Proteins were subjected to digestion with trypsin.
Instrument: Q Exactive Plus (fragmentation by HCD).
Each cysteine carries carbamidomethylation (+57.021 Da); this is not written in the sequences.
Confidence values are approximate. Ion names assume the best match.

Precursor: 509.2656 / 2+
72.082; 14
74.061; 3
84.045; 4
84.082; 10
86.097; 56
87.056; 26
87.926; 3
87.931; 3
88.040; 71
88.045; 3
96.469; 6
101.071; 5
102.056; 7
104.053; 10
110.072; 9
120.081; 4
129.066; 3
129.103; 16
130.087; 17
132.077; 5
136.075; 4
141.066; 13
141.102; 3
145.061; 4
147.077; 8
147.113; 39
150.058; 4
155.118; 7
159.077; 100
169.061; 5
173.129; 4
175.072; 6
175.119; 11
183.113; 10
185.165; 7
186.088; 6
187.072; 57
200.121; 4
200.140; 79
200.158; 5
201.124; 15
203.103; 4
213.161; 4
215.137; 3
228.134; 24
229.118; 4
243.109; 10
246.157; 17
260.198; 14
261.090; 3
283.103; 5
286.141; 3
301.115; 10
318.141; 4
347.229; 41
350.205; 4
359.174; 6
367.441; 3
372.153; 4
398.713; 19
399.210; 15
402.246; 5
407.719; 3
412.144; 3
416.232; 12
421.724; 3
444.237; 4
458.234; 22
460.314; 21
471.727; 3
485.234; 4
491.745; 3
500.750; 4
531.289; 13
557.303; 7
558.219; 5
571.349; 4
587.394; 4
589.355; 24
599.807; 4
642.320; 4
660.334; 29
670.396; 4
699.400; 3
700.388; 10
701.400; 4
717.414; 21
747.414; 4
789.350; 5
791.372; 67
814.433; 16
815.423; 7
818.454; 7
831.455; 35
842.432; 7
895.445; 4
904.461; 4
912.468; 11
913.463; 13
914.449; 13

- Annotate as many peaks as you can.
  y1 +K = 147.113, y2 +L = 260.198, y3 +S = 347.229, y4 +I = 460.314, y5 +E = 589.355, y6 +Q = 717.414, y7 +N = 831.455, y7²⁺ = 416.232, b2 +DA = 187.072, b3 +N = 301.115, b5 +QE = 558.219, y1-H2O = 129.103, y1-NH3 = 130.087, y5-H2O = 571.349, y6-H2O = 699.400, y6-NH3 = 700.388, y6-H2O²⁺ = 350.205, y7-NH3 = 814.433, y7-NH3²⁺ = 407.719, b2-H2O = 169.061, b3-H2O = 283.103, b4-NH3 = 412.144, a1 = 88.040, a2 = 159.077, parent-NH3²⁺ = 500.750, int(IS-CO) = 173.129, int(IS-H2O) = 183.113, int(AN) = 186.088, int(IS) = 201.124, int(NQ) = 243.109, int(NQE) = 372.153, int(NQEI) = 485.234, Imm-E-H2O = 84.045, Imm-K-NH3 = 84.082, Imm-L/I = 86.097, Imm-N = 87.056, Imm-Q = 101.071, Imm-E = 102.056

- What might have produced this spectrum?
  DANQEISLK (0.99)

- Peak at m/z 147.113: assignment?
  The peak at m/z 147.113 is y1: the last residue (K), charge 1+.

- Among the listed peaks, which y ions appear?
  y1, y2, y3, y4, y5, y6 and y7.

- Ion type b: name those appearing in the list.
  b2, b3 and b5.

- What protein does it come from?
  Spg-7 (WBGene00278533, A0A2A6C509, Pristionchus pacificus), residues 520 to 528.